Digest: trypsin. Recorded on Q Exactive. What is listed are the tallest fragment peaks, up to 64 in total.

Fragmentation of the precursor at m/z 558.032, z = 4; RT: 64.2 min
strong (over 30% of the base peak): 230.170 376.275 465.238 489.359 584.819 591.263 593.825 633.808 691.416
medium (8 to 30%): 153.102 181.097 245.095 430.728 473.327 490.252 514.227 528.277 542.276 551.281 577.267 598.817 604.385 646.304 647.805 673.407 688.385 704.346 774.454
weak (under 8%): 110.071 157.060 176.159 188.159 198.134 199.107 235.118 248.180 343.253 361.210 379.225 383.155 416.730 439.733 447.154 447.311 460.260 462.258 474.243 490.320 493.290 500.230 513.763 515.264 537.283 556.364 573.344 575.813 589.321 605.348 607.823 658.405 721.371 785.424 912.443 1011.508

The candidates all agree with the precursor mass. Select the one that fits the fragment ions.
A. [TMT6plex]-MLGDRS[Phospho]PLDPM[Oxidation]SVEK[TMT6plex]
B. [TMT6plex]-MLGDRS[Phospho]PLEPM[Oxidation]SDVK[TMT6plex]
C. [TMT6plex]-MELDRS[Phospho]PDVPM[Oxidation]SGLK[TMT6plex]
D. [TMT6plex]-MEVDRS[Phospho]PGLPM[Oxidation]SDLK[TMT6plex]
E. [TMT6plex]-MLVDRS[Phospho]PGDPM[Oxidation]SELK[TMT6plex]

The answer is D, [TMT6plex]-MEVDRS[Phospho]PGLPM[Oxidation]SDLK[TMT6plex]. Compare the matched b and y ions: 5 for A, 2 for B, 4 for C, 12 for D and 5 for E.

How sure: confident
Peak annotations: tag ion (230.17) | PM[Oxidation] internal (245.10) | b1 (361.21) | y1 (376.28) | b5++ (430.73) | PM[Oxidation]SD internal (447.15) | a2 (462.26) | b6-H3PO4++ (465.24) | y2 (489.36) | b2 (490.25) | b7-H3PO4++ (513.76) | b6++ (514.23) | b8-H3PO4++ (542.28) | b3 (589.32) | b8++ (591.26) | b9-H3PO4++ (598.82) | y3 (604.39) | b9++ (647.81) | y4-H2O (673.41) | y4 (691.42) | b4 (704.35) | y5-CH4SO (774.45)